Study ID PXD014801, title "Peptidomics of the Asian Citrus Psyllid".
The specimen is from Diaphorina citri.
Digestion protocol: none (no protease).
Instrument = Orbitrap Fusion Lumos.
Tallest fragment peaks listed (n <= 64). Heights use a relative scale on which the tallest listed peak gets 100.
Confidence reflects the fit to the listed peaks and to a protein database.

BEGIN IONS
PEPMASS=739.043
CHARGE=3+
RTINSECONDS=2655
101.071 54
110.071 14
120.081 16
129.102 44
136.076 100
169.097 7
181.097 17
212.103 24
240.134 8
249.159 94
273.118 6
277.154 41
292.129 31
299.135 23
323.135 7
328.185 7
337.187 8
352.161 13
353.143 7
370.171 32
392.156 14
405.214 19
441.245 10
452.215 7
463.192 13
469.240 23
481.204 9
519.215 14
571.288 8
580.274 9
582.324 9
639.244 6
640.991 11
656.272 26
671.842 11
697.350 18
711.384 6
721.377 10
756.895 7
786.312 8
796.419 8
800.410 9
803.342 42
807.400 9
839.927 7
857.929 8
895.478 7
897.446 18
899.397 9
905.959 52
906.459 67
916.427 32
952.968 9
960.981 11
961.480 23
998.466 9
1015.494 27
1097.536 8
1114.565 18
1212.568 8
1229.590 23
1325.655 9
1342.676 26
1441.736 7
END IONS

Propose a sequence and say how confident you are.
IYQPNSAVLDVVIFHRDDN
How sure: 99%

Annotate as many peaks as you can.
136.076 is imm Y, 249.159 is a2, 906.459 is y16++ M+1, 101.071 is imm Q, 905.959 is y16++, 803.342 is y6, 277.154 is b2, 916.427 is y7, 370.171 is PNSA internal, 292.129 is YQ internal, 1015.494 is y8, 1342.676 is y11, 656.272 is y5, 212.103 is PN internal, 1229.590 is y10, 961.480 is y17-NH3++, 299.135 is PNS internal, 469.240 is PNSAV internal, 405.214 is b3, 897.446 is y16-NH3++, 1114.565 is y9, 120.081 is imm F, 110.071 is imm H, 519.215 is y4, 960.981 is y17-H2O++, 671.842 is y11++, 721.377 is y12++, 899.397 is y7-NH3, 998.466 is y8-NH3, 582.324 is PNSAVL internal, 1325.655 is y11-NH3, 800.410 is y14++, 1097.536 is y9-NH3, 1212.568 is y10-NH3, 786.312 is y6-NH3, 756.895 is y13++, 1441.736 is y12, 328.185 is VLD internal, 273.118 is NSA internal, 639.244 is y5-NH3

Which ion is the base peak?
It is imm Y at m/z 136.076: the immonium ion of tyrosine.

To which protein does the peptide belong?
Allergen Cr-PI (LOC103514781, A0A1S4EI64), residues 995 to 1013.

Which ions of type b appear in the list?
b2 and b3.

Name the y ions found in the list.
y4, y5, y6, y7, y8, y9, y10, y11, y12, y13, y14 and y16.